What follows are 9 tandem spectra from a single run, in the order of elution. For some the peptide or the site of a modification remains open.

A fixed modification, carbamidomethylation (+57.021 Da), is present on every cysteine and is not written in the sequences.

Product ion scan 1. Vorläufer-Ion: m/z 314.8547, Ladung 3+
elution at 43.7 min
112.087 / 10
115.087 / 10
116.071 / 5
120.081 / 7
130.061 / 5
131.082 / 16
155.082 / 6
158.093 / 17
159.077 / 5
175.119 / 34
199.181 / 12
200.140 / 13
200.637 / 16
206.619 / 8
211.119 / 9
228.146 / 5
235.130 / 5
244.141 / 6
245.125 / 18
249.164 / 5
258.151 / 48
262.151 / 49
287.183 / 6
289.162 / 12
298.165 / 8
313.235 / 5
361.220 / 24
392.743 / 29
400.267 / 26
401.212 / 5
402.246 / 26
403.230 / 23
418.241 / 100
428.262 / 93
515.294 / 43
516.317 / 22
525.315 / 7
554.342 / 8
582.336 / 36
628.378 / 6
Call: SARLPGVSR
Confidence in the match: 0.99
PTMs: none
Formula: C39H71N15O12
Monoisotopic mass: 941.5407 Da
Measured neutral mass: 941.542 Da
Assignments: imm. R-NH3 (112.087), a2 (131.082), PG internal (155.082), b3^2+ (158.093), b2 (159.077), y1 (175.119), AR internal (228.146), y2-H2O (244.141), y2-NH3 (245.125), y5^2+ (258.151), y2 (262.151), a3 (287.183), y3 (361.220), y7^2+ (392.743), a4 (400.267), y4-NH3 (401.212), y4 (418.241), b4 (428.262), y5 (515.294), b5 (525.315), a6 (554.342), b6 (582.336), y6 (628.378)

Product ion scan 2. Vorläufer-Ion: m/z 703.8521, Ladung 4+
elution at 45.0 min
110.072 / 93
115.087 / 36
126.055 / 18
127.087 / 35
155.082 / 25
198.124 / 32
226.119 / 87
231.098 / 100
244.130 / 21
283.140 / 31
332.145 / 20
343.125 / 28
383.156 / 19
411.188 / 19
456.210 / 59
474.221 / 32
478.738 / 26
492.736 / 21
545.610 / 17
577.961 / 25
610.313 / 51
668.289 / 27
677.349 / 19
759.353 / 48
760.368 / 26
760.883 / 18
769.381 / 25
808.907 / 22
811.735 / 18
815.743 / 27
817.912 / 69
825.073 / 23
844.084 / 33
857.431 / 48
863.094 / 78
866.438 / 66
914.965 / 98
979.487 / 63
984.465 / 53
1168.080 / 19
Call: PQGPPQQGGHPPPPQGRPQGPPQQGGHP
Confidence in the match: 0.90
PTMs: none
Formula: C122H182N42O36
Monoisotopic mass: 2811.3702 Da
Measured neutral mass: 2811.379 Da
Assignments: imm. H (110.072), GP-CO internal (127.087), GP internal (155.082), a2 (198.124), b2 (226.119), b3 (283.140), b10^2+ (492.736), y16^3+ (545.610), y17^3+ (577.961), y18^3+ (610.313), y15^2+ (769.381), y24^3+ (811.735), y16^2+ (817.912), y25^3+ (844.084), b17^2+ (857.431), y26^3+ (863.094), y17^2+ (866.438), y18^2+ (914.965), b10 (984.465)

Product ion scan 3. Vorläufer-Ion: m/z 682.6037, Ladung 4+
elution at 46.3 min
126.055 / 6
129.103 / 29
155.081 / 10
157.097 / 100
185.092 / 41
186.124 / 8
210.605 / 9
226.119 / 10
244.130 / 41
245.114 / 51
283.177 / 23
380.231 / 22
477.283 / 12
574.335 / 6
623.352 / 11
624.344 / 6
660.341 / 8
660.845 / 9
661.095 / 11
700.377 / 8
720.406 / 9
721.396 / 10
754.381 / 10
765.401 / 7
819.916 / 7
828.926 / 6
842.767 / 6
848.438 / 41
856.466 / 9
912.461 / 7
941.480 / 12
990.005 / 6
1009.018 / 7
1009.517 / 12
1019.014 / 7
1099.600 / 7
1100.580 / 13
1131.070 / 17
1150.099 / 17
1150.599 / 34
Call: SPPGKPQGPPQQEGNKPQ[Deamidated]GPPPPGKPQ
Confidence in the match: 0.70
Alternatives: SPPGKPQGPPQQEGN[Deamidated]KPQGPPPPGKPQ - 0.15; other - 0.15
Measured neutral mass: 2726.386 Da
Assignments for the leading candidate: PG internal (155.081), a2 (157.097), b2 (185.092), GK internal (186.124), y2-H2O (226.119), y2 (244.130), PGK internal (283.177), PPGK internal (380.231), PPGKP internal (477.283), PPPPGK internal (574.335), y6 (623.352), y19^3+ (660.341), y26^4+ (660.845), y26^4+ 13C (661.095), y14^2+ (700.377), y7 (720.406), y22^3+ (754.381), y16-H2O^2+ (819.916), y16^2+ (828.926), y25^3+ (848.438), y18^2+ (941.480), y19^2+ (990.005), y20-H2O^2+ (1009.517), y11 (1100.580), y22^2+ (1131.070)

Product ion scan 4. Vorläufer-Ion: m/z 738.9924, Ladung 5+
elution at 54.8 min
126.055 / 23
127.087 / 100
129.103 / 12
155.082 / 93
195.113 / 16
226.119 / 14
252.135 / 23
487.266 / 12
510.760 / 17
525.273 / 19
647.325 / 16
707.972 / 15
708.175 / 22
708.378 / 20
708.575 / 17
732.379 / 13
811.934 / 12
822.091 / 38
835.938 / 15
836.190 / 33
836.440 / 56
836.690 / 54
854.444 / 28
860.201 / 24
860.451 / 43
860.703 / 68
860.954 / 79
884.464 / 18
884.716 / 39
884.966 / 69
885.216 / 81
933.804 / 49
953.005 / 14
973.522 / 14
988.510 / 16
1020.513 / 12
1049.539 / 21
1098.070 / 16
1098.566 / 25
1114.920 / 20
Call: GPPPPPGKPQGPPPQGGN[Deamidated]KPQGPPPPGKPQGPPPQGGSK
Confidence in the match: 0.20
Alternatives: GPPPPPGKPQGPPPQGGNKPQGPPPPGKPQGPPPQGGSK as its M+1 isotope - 0.15; GPPPPPGKPQGPPPQ[Deamidated]GGNKPQGPPPPGKPQGPPPQGGSK - 0.10; GPPPPPGKPQ[Deamidated]GPPPQGGNKPQGPPPPGKPQGPPPQGGSK - 0.10; other - 0.45
Measured neutral mass: 3689.926 Da
Assignments for the leading candidate: a2 (127.087), y1-H2O (129.103), b2 (155.082), b3 (252.135), y11^2+ (525.273), y37^5+ (708.175), y37^5+ 13C (708.378), y37^5+ 13C2 (708.575), y17^2+ (811.934), b19-H2O^2+ (884.966), y20^2+ (953.005), y31^3+ (988.510), y11 (1049.539), y35^3+ (1114.920)

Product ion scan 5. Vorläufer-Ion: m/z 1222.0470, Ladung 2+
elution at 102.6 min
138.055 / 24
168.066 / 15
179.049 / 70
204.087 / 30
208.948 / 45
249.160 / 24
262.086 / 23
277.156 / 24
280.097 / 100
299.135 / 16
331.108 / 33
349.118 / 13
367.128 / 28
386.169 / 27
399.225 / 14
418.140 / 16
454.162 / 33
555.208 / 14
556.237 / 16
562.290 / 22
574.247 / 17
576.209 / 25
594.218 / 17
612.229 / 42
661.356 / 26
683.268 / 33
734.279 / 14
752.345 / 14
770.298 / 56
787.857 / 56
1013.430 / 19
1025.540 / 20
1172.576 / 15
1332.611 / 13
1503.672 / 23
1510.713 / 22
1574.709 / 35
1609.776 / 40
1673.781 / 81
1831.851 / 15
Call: IYVDAVINHM[Oxidation]CGNAVSAGTSSTC
Confidence in the match: 0.99
PTMs: oxidation on M10
Formula: C99H159N29O37S3
Monoisotopic mass: 2442.0614 Da
Measured neutral mass: 2442.079 Da
Assignments: y1 (179.049), a2 (249.160), y2-H2O (262.086), b2 (277.156), y2 (280.097), y3-H2O (349.118), y3 (367.128), DAVI internal (399.225), y4 (454.162), y5 (555.208), b5 (562.290), y6-H2O (594.218), y6 (612.229), b6 (661.356), y7 (683.268), b13^2+ (752.345), y8 (770.298), b14^2+ (787.857), b9 (1025.540), b10 (1172.576), b11 (1332.611), b13 (1503.672), b14-CH4SO (1510.713), b14 (1574.709), b15-CH4SO (1609.776), b15 (1673.781), b17 (1831.851)

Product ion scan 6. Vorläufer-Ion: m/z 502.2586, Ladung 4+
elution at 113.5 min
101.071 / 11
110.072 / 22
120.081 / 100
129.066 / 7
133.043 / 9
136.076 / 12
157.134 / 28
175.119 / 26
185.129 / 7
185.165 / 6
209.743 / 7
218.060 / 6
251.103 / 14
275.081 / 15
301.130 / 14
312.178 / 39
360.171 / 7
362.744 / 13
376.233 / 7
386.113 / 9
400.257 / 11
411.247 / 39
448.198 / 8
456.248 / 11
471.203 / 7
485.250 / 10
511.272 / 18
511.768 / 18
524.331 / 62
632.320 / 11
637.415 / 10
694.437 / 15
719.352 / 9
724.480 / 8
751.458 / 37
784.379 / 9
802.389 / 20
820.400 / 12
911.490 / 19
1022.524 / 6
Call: ALYHFSTFQCGGILVHR
Confidence in the match: 0.99
PTMs: only the fixed ones
Formula: C92H136N26O23S
Monoisotopic mass: 2004.9992 Da
Measured neutral mass: 2005.005 Da
Assignments: imm. Q (101.071), imm. H (110.072), imm. F (120.081), imm. C(cam) (133.043), imm. Y (136.076), a2 (157.134), y1 (175.119), b2 (185.129), CG internal (218.060), CGG internal (275.081), YH internal (301.130), y2 (312.178), y7^2+ (376.233), y3 (411.247), YHF internal (448.198), y8^2+ (456.248), b4 (485.250), y9-NH3^2+ (511.768), y4 (524.331), b5 (632.320), y5 (637.415), y6 (694.437), b6 (719.352), y7 (751.458), b7-H2O (802.389), b7 (820.400), y8 (911.490), y9-NH3 (1022.524)

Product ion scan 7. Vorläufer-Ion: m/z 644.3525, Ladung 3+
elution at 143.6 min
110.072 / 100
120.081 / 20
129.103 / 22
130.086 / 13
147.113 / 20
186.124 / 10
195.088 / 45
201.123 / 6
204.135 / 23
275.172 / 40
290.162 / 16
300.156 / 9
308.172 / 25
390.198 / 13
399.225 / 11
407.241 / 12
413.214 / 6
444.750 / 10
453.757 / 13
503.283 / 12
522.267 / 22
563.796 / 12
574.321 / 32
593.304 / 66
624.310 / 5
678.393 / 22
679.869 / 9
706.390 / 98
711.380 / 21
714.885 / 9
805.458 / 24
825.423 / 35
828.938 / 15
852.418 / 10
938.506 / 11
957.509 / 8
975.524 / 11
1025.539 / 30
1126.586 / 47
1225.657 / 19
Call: HGLVDALVTSINHALDAGK
Confidence in the match: 0.99
PTMs: none
Formula: C84H139N25O27
Monoisotopic mass: 1930.0272 Da
Measured neutral mass: 1930.036 Da
Assignments: imm. H (110.072), y1-H2O (129.103), y1-NH3 (130.086), y1 (147.113), y2-H2O (186.124), b2 (195.088), VT internal (201.123), y2 (204.135), y3 (275.172), b3-H2O (290.162), DAL internal (300.156), b3 (308.172), y4 (390.198), LVDA internal (399.225), b4 (407.241), y8^2+ (413.214), b9-H2O^2+ (444.750), b9^2+ (453.757), y5 (503.283), b5 (522.267), y11^2+ (563.796), y6 (574.321), b6 (593.304), a7 (678.393), b7 (706.390), y7 (711.380), b14^2+ (714.885), b8 (805.458), y8 (825.423), b16^2+ (828.938), y9 (938.506), b10-H2O (975.524), y10 (1025.539), y11 (1126.586), y12 (1225.657)

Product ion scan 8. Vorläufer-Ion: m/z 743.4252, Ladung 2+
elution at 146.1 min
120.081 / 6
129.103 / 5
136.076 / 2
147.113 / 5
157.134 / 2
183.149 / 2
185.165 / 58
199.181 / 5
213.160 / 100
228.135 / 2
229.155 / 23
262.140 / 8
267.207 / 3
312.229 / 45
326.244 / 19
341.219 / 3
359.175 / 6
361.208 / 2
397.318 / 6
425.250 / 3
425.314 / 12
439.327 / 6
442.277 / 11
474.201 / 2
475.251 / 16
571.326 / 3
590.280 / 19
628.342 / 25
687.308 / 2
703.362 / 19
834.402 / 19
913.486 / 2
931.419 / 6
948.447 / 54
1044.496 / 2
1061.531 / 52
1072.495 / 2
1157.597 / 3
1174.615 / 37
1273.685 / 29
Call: VLVLLNMLDNVDK
Confidence in the match: 0.99
PTMs: none
Formula: C66H116N16O20S
Monoisotopic mass: 1484.8273 Da
Measured neutral mass: 1484.836 Da
Assignments: y1-H2O (129.103), y1 (147.113), a2 (185.165), b2 (213.160), LN internal (228.135), y2 (262.140), b3 (312.229), LVL internal (326.244), LLN internal (341.219), LNM internal (359.175), y3 (361.208), a4 (397.318), b4 (425.314), LVLL internal (439.327), NMLD internal (474.201), y4 (475.251), y5 (590.280), y11-H2O^2+ (628.342), y6 (703.362), y7 (834.402), y8-NH3 (931.419), y8 (948.447), y9-NH3 (1044.496), y9 (1061.531), y10-NH3 (1157.597), y10 (1174.615), y11 (1273.685)

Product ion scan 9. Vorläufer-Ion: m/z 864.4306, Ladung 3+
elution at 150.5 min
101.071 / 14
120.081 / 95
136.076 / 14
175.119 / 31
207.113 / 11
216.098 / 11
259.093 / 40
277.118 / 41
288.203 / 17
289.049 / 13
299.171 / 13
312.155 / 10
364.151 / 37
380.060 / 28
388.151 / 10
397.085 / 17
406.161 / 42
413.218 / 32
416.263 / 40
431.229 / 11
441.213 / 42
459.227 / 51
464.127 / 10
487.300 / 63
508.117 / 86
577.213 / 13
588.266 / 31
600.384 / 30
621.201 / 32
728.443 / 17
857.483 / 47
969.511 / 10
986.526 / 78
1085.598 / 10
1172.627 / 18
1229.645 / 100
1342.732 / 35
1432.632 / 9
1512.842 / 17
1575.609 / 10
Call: CM[Oxidation]QLAQIQEMIGSVEEQLAQLR
Confidence in the match: 0.60
Alternatives: CMQLAQIQEM[Oxidation]IGSVEEQLAQLR - 0.35
Measured neutral mass: 2590.270 Da
Assignments for the leading candidate: imm. Q (101.071), y1 (175.119), EE internal (259.093), y2 (288.203), y3 (416.263), y4 (487.300), y5 (600.384), y6 (728.443), y7 (857.483), y8-NH3 (969.511), y8 (986.526), y9 (1085.598), y10 (1172.627), y11 (1229.645), y12 (1342.732)

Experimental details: This sample is of Homo sapiens origin. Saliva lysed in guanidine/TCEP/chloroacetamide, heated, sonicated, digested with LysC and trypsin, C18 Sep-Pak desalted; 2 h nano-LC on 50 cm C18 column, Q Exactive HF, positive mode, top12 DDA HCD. Sample details: material: stimulated saliva; extract: LysC and trypsin digest; method: nano-LC C18 reversed phase, Q Exactive HF, top12 DDA HCD. Fragmentation was carried out by HCD.